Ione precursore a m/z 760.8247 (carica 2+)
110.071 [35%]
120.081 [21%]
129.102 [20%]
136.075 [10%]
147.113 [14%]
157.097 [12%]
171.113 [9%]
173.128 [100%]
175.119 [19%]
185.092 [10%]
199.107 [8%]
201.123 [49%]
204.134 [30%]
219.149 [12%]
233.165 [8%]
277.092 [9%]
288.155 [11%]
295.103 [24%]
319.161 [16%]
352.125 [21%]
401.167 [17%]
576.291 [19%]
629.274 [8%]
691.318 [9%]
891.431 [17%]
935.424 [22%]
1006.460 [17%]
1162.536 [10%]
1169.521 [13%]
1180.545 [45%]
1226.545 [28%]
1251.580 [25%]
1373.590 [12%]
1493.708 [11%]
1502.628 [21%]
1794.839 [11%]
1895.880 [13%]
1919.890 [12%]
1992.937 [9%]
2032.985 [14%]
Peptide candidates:
1) [Formyl]-EHGYDSIDC[Carbamidomethyl]GIAR (favoured)
Marked peaks: immonium H = 110.071, immonium Y = 136.075, y1 = 175.119, b2-H2O = 277.092, b2 = 295.103, b3 = 352.125, y5 = 576.291, y6 = 691.318, y8 = 891.431, y9 = 1006.460, y10 = 1169.521, y11 = 1226.545

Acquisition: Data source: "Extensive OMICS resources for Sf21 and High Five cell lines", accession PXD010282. Species in the dataset: Spodoptera frugiperda and Trichoplusia ni. The sample: strain: Sf21; material: cells; extract: tryptic peptides, high pH reversed-phase prefractionated; method: MaxQuant Andromeda peak list, HCD FTMS. Proteolysis: trypsin. Fragment peaks have been charge-reduced to 1+ wherever their charge could be determined.